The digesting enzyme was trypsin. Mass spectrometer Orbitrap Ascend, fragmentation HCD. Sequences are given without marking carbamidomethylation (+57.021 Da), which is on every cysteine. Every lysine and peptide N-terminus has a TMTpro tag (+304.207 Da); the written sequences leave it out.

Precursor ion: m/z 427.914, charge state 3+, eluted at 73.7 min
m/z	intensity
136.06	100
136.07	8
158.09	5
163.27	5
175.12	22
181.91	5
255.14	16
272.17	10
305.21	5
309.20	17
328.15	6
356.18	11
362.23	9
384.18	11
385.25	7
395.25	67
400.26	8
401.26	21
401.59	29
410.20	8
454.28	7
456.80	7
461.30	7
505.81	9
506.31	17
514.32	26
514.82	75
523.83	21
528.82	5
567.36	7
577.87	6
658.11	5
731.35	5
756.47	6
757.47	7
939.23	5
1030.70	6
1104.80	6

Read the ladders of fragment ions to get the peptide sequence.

For precursor m/z 427.914 and charge 3+: neutral mass 1280.720 Da.

y-ion series, C-terminus onward, starting at 19.018 (water plus a proton):
y1 175.12: +156.10 = R
y2 272.17: +97.05 = P
y3 385.25: +113.08 = L/I
Gap between the last y ion and the whole peptide (MH+): 896.48 = a gap, left open

b ions: N-terminus first, starting mass one proton (1.007):
b1 362.23: +361.22 = G with the terminal +304.21
b2 461.30: +99.07 = V

b 461.30 plus y 385.25 differs from the neutral mass plus two protons by 436.18 = a gap, left open

Combined: GV<gap 436.18>LPR. These steps give only the mass of each gap. I and L are not distinguished.

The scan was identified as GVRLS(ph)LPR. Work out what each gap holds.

The gap of 436.18 is RLS(ph), calculated 436.184.
The whole peptide comes to 1280.729 Da, against 1280.720 measured.

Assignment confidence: 99%
Fragment ions: 395.25: precursor-H3PO4+++ | 175.12: y1+ | 309.20: b3++ | 255.14: y2-NH3+ | 272.17: y2+ | 362.23: b1+ | 400.26: b5-H3PO4++ | 454.28: y4-H3PO4+ | 461.30: b2+ | 456.80: b6-H3PO4++ | 385.25: y3+ | 567.36: y5-H3PO4+ | 158.09: y1-NH3+ | 305.21: cleaved tag